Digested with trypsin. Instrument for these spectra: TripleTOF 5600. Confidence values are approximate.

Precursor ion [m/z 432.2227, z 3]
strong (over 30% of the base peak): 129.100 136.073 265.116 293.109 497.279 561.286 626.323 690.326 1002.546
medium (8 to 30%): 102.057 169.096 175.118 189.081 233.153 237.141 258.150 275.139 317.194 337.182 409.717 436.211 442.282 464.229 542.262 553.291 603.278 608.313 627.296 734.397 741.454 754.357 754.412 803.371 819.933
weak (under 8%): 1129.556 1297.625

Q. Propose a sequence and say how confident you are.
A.
#1 YEALKEPM(ox)AAR (prob. 0.99)

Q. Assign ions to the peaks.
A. imm. E at 102.057, imm. Y at 136.073, y1 at 175.118, a2 at 265.116, b2 at 293.109, y3 at 317.194, y7^2 at 409.717, y4 at 464.229, y5 at 561.286, y6 at 690.326, y9 at 1002.546